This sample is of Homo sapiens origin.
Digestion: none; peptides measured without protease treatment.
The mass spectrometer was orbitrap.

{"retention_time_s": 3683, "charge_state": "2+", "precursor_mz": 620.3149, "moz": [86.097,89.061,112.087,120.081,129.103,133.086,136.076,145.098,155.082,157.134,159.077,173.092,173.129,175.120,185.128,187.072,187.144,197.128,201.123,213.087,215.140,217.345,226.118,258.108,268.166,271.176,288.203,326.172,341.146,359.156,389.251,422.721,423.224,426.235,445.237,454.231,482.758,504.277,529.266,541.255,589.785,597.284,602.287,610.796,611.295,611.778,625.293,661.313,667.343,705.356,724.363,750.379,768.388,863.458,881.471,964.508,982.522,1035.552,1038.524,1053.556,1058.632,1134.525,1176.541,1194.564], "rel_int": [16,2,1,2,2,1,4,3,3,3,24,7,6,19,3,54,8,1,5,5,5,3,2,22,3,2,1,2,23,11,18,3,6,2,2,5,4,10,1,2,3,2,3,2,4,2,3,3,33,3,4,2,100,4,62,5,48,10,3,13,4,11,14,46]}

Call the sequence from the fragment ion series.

The precursor is at m/z 620.3149, its charge is 2+, and its neutral mass is 1238.615 Da.

y series, read from the C-terminus, beginning at water plus a proton (19.018):
y1 175.120: +156.102 = R
y2 288.203: +113.083 = L/I
y3 389.251: +101.048 = T
y4 504.277: +115.026 = D
y5 667.343: +163.066 = Y
y6 768.388: +101.045 = T
y7 881.471: +113.083 = L/I
y8 982.522: +101.051 = T
y9 1053.556: +71.034 = A
Subtracting the last y ion from MH+: 186.07 = a gap that fits W, or A + D, or E + G (order open)

Series: b; read from: N-terminus; start: a proton (1.007):
b 187.072: +186.065 = a gap that fits W, or A + D, or E + G (order open)
b 258.108: +71.036 = A
b 359.156: +101.048 = T

From these steps alone: <186.065>ATLTYDTLR. L is written for L/I.

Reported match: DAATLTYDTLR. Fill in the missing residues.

186.065 Da is DA, whose residues add up to 186.064.
Calculated mass 1238.614 Da; observed 1238.615 Da.

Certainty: almost certain
Peak identities: 86.097 (immonium L/I), 112.087 (immonium R-NH3), 136.076 (immonium Y), 145.098 (internal AT-CO), 155.082 (internal AT-H2O), 159.077 (a2), 173.092 (internal AT), 175.120 (y1), 187.072 (b2), 187.144 (internal TL-CO), 197.128 (internal TL-H2O), 215.140 (internal TL), 258.108 (b3), 271.176 (y2-NH3), 288.203 (y2), 341.146 (b4-H2O), 359.156 (b4), 389.251 (y3), 454.231 (b5-H2O), 482.758 (y8-H2O++), 504.277 (y4), 667.343 (y5), 750.379 (y6-H2O), 768.388 (y6), 863.458 (y7-H2O), 881.471 (y7), 964.508 (y8-H2O), 982.522 (y8), 1035.552 (y9-H2O), 1053.556 (y9)